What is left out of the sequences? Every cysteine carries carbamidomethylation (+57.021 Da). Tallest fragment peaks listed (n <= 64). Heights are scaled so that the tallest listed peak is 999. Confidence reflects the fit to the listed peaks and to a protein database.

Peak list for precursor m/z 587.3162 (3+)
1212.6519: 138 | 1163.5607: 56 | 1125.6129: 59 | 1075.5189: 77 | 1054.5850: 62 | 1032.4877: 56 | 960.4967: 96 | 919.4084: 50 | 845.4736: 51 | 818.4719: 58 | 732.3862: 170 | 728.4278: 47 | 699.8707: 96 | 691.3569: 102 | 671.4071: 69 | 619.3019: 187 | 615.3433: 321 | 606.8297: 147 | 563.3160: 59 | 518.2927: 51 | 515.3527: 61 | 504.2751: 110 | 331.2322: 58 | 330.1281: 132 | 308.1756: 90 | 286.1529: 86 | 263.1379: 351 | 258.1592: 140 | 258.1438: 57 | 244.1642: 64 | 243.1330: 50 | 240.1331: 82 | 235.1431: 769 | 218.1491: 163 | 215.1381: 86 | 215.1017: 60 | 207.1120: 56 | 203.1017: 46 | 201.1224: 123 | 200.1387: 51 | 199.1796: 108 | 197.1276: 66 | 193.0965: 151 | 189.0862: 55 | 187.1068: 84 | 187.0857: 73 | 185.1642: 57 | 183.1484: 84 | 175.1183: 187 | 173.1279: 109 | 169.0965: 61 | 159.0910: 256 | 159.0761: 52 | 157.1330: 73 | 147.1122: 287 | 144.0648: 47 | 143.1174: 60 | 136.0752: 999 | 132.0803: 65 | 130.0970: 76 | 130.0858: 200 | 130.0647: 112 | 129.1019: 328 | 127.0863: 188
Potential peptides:
#1 YVVWSADTSHVALLAK - 99%
Modifications: none
Calculated monoisotopic mass: 1758.9305 Da
Precursor mass error: -2.1 ppm
Bond coverage: 9 of 15
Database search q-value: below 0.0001
From protein: Coatomer subunit alpha (COPA, A0A671W9R9)
Position in protein: 493-508
Measured neutral mass: 1758.927 Da
Residues the ladder does not order: Y1-V2, D7-V11, A12-L13
Peak annotations:
1212.6519: 138 "y12" | 1163.5607: 56 "?" | 1125.6129: 59 "y11" | 1075.5189: 77 "?" | 1054.5850: 62 "y10" | 1032.4877: 56 "?" | 960.4967: 96 "?" | 919.4084: 50 "?" | 845.4736: 51 "?" | 818.4719: 58 "?" | 732.3862: 170 "?" | 728.4278: 47 "?" | 699.8707: 96 "y13^2+" | 691.3569: 102 "y13-17^2+" | 671.4071: 69 "?" | 619.3019: 187 "?" | 615.3433: 321 "?" | 606.8297: 147 "y12^2+" | 563.3160: 59 "y11^2+" | 518.2927: 51 "?" | 515.3527: 61 "y5" | 504.2751: 110 "?" | 331.2322: 58 "y3" | 330.1281: 132 "?" | 308.1756: 90 "?" | 286.1529: 86 "int. VW" | 263.1379: 351 "b2" | 258.1592: 140 "int. VW-28" | 258.1438: 57 "?" | 244.1642: 64 "?" | 243.1330: 50 "?" | 240.1331: 82 "?" | 235.1431: 769 "a2" | 218.1491: 163 "y2" | 215.1381: 86 "?" | 215.1017: 60 "?" | 207.1120: 56 "?" | 203.1017: 46 "?" | 201.1224: 123 "y2-17" | 200.1387: 51 "y2-18" | 199.1796: 108 "?" | 197.1276: 66 "?" | 193.0965: 151 "?" | 189.0862: 55 "int. TS" | 187.1068: 84 "?" | 187.0857: 73 "?" | 185.1642: 57 "?" | 183.1484: 84 "?" | 175.1183: 187 "?" | 173.1279: 109 "?" | 169.0965: 61 "?" | 159.0910: 256 "immonium W" | 159.0761: 52 "int. SA" | 157.1330: 73 "?" | 147.1122: 287 "y1" | 144.0648: 47 "?" | 143.1174: 60 "?" | 136.0752: 999 "immonium Y" | 132.0803: 65 "?" | 130.0970: 76 "?" | 130.0858: 200 "y1-17" | 130.0647: 112 "?" | 129.1019: 328 "y1-18" | 127.0863: 188 "?"

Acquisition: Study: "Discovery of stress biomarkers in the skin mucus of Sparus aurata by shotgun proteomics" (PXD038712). organism=Sparus aurata. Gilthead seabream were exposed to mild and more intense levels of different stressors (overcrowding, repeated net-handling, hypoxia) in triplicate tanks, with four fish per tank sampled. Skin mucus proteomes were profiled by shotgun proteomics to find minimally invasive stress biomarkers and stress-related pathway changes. Protein digestion was performed with trypsin. Acquisition was done on Q Exactive.